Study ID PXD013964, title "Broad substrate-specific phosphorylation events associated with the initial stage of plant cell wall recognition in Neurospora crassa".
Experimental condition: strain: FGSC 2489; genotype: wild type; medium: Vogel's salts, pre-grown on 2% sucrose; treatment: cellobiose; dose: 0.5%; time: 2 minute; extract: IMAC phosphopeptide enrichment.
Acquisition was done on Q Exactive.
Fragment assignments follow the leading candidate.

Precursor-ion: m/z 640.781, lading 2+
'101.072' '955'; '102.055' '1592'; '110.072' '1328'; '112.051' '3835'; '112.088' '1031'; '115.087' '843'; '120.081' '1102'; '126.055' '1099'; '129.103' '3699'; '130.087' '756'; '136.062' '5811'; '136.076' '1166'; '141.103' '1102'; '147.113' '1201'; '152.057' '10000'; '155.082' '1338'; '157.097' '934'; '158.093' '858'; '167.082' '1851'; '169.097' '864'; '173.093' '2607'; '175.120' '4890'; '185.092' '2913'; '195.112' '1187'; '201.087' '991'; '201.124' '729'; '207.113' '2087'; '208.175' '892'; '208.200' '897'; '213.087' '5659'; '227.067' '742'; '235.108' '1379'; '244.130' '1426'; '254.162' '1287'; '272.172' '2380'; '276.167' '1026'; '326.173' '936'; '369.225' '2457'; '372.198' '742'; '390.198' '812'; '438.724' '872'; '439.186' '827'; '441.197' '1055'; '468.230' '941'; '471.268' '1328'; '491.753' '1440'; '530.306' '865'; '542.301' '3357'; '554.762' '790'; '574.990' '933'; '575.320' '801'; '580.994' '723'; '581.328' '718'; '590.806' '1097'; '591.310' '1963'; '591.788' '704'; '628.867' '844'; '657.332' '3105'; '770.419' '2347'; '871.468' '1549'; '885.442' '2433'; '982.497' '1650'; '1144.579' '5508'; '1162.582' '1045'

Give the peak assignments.
  101.07 immonium Q
  102.06 immonium E
  112.09 immonium R-NH3
  158.09 y1-NH3
  173.09 a2
  175.12 y1
  201.09 b2
  326.17 internal-PDL
  372.20 y3-H3PO4
  441.20 internal-PDLD
  471.27 y4-H3PO4
  491.75 y9-H3PO4^2
  542.30 y5-H3PO4
  591.79 p-H3PO4^2
  657.33 y6-H3PO4
  770.42 y7-H3PO4
  885.44 y8-H3PO4
  982.50 y9-H3PO4

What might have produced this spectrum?
AEPDLDAVS[Phospho]QR
Confidence: 99%

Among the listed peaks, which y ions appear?
y1.